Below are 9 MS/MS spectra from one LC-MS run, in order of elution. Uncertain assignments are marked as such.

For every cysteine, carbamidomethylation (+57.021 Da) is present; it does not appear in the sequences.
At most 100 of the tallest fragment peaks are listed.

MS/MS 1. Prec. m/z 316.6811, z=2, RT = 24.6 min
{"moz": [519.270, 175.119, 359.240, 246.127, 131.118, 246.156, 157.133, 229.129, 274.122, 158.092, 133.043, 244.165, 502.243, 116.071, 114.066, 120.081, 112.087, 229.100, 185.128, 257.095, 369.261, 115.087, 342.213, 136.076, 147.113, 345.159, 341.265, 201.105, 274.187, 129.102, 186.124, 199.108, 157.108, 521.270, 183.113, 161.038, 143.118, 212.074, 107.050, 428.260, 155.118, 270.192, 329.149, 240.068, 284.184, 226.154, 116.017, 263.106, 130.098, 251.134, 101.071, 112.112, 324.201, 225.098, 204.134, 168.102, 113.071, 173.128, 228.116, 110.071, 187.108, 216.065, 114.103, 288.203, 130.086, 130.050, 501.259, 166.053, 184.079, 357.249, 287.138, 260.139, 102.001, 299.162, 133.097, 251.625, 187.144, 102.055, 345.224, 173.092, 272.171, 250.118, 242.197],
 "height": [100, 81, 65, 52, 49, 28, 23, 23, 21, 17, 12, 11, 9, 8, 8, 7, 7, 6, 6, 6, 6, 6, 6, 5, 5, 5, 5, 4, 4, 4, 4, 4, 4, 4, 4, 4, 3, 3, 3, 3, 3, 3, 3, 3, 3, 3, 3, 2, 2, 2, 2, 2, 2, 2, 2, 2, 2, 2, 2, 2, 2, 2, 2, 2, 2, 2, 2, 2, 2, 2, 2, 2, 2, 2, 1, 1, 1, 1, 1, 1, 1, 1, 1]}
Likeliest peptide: unknown

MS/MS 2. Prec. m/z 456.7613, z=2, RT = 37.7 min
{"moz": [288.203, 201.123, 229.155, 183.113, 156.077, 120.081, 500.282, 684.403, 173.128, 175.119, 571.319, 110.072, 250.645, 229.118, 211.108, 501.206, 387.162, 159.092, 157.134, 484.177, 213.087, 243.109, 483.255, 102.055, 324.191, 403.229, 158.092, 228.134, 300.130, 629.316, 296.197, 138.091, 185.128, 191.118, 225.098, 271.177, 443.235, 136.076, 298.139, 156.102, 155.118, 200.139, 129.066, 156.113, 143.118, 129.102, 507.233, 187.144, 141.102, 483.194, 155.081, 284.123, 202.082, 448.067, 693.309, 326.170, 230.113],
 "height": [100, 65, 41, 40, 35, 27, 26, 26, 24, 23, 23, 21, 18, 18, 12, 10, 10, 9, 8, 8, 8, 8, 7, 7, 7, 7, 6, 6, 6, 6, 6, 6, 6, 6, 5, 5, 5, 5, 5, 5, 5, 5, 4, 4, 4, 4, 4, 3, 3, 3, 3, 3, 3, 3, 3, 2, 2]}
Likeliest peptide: EVIAPDLR - 98%
PTMs: none | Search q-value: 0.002 | Protein's organism: Synechococcus elongatus | Stretches of unproven order: E1-V2
Ion assignments: a1 (102.055); int(IA-CO) (157.134); y1-NH3 (158.092); y1 (175.119); int(IA) (185.128); a2 (201.123); b2-H2O (211.108); int(PD) (213.087); b2 (229.118); y4²⁺ (250.645); y2-NH3 (271.177); int(APD) (284.123); y2 (288.203); b3-H2O (324.191); int(PDL) (326.170); y3 (403.229); y4-NH3 (483.255); y4 (500.282); y5 (571.319); y6 (684.403)

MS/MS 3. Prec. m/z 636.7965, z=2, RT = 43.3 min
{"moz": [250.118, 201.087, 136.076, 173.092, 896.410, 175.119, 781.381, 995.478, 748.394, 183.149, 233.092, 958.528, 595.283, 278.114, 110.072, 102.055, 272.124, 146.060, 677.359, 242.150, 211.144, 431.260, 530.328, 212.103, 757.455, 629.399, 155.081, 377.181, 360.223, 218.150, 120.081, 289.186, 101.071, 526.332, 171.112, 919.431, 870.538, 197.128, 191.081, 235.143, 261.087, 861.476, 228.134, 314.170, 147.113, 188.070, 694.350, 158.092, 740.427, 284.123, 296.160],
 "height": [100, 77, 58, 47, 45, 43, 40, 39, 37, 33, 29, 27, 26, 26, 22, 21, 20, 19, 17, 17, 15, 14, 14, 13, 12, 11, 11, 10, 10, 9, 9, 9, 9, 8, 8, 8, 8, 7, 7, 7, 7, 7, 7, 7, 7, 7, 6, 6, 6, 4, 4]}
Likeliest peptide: NYVDSVGTFDR - 98%
PTMs: none | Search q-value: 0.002 | Protein's organism: Synechococcus elongatus | Stretches of unproven order: N1-Y2, G7-D10
Ion assignments: Imm-F (120.081); Imm-Y (136.076); y1-NH3 (158.092); y1 (175.119); a2 (250.118); b2-NH3 (261.087); b2 (278.114); b3 (377.181); y5 (595.283); y6 (694.350); y7 (781.381); y8 (896.410); y9 (995.478)

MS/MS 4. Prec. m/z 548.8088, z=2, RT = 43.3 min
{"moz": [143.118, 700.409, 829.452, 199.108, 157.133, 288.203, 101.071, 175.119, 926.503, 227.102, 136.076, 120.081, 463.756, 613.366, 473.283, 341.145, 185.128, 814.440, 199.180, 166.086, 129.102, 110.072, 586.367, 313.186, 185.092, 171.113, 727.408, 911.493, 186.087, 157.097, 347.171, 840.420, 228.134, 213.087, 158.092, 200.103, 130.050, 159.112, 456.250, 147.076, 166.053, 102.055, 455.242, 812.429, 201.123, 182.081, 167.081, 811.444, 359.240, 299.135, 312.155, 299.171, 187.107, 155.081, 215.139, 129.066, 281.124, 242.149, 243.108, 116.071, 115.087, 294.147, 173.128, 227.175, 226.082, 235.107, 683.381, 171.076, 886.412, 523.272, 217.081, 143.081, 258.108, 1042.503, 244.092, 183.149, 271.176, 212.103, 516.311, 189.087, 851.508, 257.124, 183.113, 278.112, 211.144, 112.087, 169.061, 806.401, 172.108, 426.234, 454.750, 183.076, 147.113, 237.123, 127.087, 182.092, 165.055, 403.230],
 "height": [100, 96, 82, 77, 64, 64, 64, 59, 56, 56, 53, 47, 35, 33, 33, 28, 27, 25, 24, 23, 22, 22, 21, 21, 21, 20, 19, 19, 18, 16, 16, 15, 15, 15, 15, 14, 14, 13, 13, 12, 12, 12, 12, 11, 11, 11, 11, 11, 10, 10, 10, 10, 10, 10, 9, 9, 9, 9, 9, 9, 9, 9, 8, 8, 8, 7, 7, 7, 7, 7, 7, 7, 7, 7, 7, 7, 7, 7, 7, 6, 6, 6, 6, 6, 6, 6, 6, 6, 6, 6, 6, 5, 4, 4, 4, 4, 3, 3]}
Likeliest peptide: GLPENLNAIR - 99%
PTMs: none | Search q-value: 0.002 | Stretches of unproven order: G1-L2
Ion assignments: Imm-E (102.055); Imm-R-NH3 (112.087); a2 (143.118); y1-NH3 (158.092); b2 (171.113); y1 (175.119); y2-NH3 (271.176); y2 (288.203); int(LNA) (299.171); int(PEN) (341.145); y3 (359.240); y8-H2O²⁺ (454.750); y8-NH3²⁺ (455.242); y8²⁺ (463.756); y4 (473.283); y5 (586.367); y6-NH3 (683.381); y6 (700.409); y7-H2O (811.444); y7-NH3 (812.429); y7 (829.452); y8 (926.503)

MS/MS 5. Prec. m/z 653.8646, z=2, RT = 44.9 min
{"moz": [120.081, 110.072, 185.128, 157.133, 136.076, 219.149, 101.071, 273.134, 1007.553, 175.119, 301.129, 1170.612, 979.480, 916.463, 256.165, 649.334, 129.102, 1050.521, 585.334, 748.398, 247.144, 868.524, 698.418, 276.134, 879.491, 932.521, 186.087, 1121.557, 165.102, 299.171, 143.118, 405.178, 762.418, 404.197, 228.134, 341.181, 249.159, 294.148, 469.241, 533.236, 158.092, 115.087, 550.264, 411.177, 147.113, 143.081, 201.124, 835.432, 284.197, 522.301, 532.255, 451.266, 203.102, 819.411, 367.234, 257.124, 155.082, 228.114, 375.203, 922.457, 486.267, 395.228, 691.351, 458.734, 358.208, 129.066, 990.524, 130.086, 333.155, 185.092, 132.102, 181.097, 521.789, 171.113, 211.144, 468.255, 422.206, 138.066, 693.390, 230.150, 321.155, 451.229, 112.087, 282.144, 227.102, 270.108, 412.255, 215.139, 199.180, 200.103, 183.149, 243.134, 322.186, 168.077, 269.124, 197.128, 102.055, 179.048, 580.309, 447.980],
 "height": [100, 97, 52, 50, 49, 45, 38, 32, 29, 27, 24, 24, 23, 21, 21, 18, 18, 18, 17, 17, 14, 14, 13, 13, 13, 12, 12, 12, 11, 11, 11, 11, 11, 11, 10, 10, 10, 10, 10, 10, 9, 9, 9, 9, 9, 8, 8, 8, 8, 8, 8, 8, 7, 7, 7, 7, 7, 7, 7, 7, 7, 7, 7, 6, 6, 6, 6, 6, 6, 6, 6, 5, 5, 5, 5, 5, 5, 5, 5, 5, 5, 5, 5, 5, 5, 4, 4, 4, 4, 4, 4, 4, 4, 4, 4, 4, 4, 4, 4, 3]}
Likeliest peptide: VFQGLIVQQM(ox)K - 98%
PTMs: oxidation on M10 | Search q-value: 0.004 | Stretches of unproven order: V1-F2, G4-L5
Ion assignments: Imm-Q (101.071); Imm-F (120.081); y1-H2O (129.102); y1-NH3 (130.086); y1 (147.113); a2 (219.149); y2-CH4SO (230.150); b2 (247.144); int(GLI) (284.197); y2 (294.148); int(QGL) (299.171); int(FQG) (333.155); y3-CH4SO (358.208); b3 (375.203); y3-H2O (404.197); y3-NH3 (405.178); int(QGLI) (412.255); y3 (422.206); y4-CH4SO (486.267); y4-H2O (532.255); y4-NH3 (533.236); y4 (550.264); y5-CH4SO (585.334); y5 (649.334); y6-CH4SO (698.418); y6 (762.418); y8-CH4SO (868.524); y8 (932.521)

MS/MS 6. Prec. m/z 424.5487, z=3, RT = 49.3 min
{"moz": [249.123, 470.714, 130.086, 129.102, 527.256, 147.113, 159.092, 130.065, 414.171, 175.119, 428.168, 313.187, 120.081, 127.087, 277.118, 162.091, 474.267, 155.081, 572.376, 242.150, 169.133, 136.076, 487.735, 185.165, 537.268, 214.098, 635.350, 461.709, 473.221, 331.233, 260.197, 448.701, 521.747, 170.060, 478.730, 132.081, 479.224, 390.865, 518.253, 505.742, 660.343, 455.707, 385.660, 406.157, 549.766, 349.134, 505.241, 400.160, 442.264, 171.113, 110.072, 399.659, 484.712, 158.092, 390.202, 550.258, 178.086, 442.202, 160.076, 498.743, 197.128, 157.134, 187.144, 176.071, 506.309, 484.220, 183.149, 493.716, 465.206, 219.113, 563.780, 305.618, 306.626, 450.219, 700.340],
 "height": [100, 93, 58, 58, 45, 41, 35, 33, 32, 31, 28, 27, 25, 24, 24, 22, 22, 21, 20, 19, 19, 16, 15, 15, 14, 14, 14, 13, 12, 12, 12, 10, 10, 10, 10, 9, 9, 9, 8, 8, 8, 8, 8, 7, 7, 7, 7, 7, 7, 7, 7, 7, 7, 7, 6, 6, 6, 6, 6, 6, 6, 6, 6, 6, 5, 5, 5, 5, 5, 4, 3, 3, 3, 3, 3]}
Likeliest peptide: unassigned

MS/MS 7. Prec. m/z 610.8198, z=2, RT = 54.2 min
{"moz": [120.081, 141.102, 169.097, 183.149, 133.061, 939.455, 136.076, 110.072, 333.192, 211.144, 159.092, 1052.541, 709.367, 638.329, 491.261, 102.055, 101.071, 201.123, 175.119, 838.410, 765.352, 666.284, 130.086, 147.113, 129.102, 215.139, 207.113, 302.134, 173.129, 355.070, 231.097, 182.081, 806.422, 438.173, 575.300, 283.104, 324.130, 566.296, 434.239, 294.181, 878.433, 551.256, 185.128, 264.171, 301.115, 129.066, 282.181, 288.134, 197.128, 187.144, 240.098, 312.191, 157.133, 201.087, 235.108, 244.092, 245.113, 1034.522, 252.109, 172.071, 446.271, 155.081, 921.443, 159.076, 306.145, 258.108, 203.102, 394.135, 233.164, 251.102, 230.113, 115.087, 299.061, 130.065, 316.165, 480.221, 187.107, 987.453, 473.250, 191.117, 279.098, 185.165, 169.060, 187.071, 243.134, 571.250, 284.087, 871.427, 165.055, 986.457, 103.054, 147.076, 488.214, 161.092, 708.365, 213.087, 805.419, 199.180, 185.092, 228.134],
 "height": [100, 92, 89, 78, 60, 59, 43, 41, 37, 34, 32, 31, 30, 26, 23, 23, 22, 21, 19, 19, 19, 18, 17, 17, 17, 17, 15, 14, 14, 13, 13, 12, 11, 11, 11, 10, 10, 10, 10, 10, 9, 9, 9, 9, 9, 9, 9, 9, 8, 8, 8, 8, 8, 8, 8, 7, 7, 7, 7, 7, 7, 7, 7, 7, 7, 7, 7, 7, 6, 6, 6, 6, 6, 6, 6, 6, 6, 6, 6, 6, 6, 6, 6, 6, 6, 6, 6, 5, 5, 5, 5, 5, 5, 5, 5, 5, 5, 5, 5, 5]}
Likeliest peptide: none found

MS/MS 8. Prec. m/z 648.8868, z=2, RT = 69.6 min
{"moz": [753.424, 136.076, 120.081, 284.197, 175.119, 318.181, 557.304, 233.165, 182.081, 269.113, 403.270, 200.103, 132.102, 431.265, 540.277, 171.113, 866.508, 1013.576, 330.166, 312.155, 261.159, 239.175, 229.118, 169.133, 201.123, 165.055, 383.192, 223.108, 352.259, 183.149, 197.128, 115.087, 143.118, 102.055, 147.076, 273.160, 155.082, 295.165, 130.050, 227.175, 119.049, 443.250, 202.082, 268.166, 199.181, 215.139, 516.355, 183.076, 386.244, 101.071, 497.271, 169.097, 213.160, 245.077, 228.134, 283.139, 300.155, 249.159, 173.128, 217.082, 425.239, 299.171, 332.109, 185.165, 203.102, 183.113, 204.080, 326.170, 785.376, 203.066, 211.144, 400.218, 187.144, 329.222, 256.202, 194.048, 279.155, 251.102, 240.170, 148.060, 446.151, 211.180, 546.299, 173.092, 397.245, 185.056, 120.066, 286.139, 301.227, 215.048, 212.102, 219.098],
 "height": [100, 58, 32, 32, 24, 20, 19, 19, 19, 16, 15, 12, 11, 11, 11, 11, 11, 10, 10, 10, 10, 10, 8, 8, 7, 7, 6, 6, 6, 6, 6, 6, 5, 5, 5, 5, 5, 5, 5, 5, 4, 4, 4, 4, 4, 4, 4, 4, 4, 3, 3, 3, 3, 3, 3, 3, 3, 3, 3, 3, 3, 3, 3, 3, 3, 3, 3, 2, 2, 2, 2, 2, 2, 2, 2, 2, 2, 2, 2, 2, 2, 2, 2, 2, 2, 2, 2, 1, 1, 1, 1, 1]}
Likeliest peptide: LGIFIPVPGIDR - 85% / something unlisted - 15%
PTMs: none | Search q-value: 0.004 | Protein's organism: Synechococcus elongatus | Stretches of unproven order: L1-G2, P6-V7, P8-D11
Ion assignments: Imm-F (120.081); a2 (143.118); b2 (171.113); y1 (175.119); a3 (256.202); int(PGI) (268.166); b3 (284.197); int(GID) (286.139); int(GIF) (318.181); int(PGID) (383.192); a4 (403.270); b4 (431.265); y5-NH3 (540.277); y5 (557.304); y7 (753.424); y8 (866.508); y9 (1013.576)

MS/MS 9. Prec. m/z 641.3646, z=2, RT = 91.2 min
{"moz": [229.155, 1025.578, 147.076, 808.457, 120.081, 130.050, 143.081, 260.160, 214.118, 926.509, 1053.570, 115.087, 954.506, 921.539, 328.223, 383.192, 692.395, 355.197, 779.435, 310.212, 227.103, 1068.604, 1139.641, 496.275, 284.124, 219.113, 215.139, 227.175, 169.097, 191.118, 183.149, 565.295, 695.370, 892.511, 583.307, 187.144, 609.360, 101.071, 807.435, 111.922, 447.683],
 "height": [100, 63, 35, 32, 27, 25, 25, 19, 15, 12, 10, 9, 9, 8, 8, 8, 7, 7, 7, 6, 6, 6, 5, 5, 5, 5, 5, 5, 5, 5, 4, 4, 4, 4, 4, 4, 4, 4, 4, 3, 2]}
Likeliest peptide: unidentified

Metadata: Taxon: Synechococcus elongatus PCC 7942 = FACHB-805. The sample: strain: PCC 7942; material: isolated thylakoid membranes; genotype: wild type; medium: BG11; treatment: growth light (40 µmol photons m-2 s-1); time: 14 days. Digested with trypsin. Recorded on Q Exactive.